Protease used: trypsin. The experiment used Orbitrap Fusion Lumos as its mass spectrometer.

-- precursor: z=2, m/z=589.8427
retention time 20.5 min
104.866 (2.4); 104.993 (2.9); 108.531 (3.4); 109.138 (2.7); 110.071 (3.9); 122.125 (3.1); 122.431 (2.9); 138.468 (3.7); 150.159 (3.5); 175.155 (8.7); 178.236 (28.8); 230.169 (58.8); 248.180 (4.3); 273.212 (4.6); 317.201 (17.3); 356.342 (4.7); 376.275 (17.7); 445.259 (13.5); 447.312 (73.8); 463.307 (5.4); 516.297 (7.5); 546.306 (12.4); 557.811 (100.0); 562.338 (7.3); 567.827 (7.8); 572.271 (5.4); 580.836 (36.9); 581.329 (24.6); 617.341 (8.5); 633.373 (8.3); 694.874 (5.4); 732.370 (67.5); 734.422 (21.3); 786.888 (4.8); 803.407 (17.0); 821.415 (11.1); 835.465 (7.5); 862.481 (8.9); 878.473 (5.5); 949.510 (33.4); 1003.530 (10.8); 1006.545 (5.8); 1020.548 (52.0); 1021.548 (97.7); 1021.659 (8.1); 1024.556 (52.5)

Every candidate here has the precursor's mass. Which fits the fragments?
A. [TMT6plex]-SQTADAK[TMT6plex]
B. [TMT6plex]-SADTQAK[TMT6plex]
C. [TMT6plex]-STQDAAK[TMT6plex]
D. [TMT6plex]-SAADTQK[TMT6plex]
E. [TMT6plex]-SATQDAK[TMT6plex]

A; [TMT6plex]-SQTADAK[TMT6plex]. Matched ions (b and y): 12 for A, 6 for B, 8 for C, 4 for D and 8 for E.

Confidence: secure, 99%
Identified fragments: 376.275 [y_1], 447.312 [y_2], 562.338 [y_3], 633.373 [y_4], 734.422 [y_5], 862.481 [y_6], 317.201 [b_1], 445.259 [b_2], 546.306 [b_3], 617.341 [b_4], 732.370 [b_5], 803.407 [b_6], 580.836 [parent-H2O^2], 581.329 [parent-NH3^2], 230.169 [cleaved tag]